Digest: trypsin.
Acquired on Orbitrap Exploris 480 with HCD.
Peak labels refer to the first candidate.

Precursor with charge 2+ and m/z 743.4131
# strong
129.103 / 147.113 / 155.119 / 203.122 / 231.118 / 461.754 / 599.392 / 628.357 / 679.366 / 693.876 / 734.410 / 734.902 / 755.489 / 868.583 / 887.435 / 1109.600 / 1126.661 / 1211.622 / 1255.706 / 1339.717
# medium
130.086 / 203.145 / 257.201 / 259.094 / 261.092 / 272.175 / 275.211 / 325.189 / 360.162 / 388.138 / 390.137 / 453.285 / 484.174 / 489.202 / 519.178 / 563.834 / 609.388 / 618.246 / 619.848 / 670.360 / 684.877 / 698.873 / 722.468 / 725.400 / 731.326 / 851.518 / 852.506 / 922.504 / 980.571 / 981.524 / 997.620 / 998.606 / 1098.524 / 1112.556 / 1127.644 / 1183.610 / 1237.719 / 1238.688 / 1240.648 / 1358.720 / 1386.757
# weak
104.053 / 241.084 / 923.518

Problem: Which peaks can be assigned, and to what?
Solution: 104.053 immonium M; 129.103 y1-H2O+; 130.086 y1-NH3+; 147.113 y1+; 203.122 a2+; 231.118 b2+; 241.084 int EE-H2O; 257.201 y2-H2O+; 259.094 int EE; 261.092 int ME; 275.211 y2+; 325.189 int PNL; 360.162 b3+; 388.138 int EEE; 390.137 int MEE; 453.285 int PNLK; 489.202 b4+; 519.178 int MEEE; 563.834 y9++; 599.392 y5+; 618.246 b5+; 619.848 y10-NH3++; 628.357 y10++; 670.360 b11++; 684.877 y11-H2O++; 693.876 y11++; 731.326 b6+; 734.410 parent-H2O++; 734.902 parent-NH3++; 755.489 y6+; 868.583 y7+; 887.435 b7+; 997.620 y8+; 1098.524 b9+; 1126.661 y9+; 1211.622 b10+; 1238.688 y10-NH3+; 1255.706 y10+; 1339.717 b11+; 1386.757 y11+

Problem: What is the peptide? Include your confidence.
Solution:
- VMEEEIRPNLKK	0.99

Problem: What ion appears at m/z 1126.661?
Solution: m/z 1126.661 is due to y9+, that is, the last 9 residues (EEIRPNLKK), charge 1+.